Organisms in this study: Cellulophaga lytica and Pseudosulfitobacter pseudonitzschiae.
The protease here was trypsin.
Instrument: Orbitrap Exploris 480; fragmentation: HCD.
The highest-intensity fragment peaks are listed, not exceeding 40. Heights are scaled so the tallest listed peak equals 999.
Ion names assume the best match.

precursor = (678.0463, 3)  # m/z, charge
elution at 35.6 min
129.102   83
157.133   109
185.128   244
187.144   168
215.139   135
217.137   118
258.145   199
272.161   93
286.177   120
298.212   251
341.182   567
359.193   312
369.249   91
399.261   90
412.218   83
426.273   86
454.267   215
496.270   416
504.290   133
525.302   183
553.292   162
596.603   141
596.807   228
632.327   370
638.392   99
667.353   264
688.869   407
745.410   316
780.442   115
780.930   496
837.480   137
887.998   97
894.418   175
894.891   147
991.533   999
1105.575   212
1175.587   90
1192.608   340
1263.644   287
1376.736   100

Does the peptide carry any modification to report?
No modifications to list.

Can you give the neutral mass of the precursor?
Mass (neutral) 2031.117 Da, computed as (m/z − 1.00728) × 3.

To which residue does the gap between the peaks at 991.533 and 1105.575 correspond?
That is a gap of 114.042, so it matches asparagine (N) (residue mass 114.043).

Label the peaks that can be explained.
y_8 (991.53), b_4-18 (341.18), y_14^2 (780.93), y_8^2 (496.27), y_12^2 (688.87), y_11^2 (632.33), y_10 (1192.61), y_13^2 (745.41), b_4 (359.19), y_11 (1263.64), y_5 (667.35), internal IAL (298.21), internal IA (185.13), y_10^2 (596.81), b_5-18 (454.27), y_9 (1105.58), b_3 (258.15), b_6-18 (525.30), internal LT-28 (187.14), y_9^2 (553.29), y_15^2 (837.48), internal LT (215.14), y_4 (504.29), internal TIA (286.18), y_6 (780.44), internal IA-28 (157.13), y_12 (1376.74), b_7-18 (638.39), y_16^2 (888.00), internal GLT (272.16), internal ALLA (369.25), internal LTIA (399.26), y_10-17 (1175.59)

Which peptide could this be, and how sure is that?
SGLTIALLASNPNLYSNKR
Estimated probability: 99%

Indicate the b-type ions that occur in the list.
b3 and b4.

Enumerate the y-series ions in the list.
y4, y5, y6, y8, y9, y10, y11, y12, y13, y14, y15 and y16.

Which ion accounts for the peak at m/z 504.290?
What appears at m/z 504.290 is y_4, namely the last 4 residues (SNKR), charge 1+.

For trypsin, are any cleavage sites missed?
After K18; 1 in total.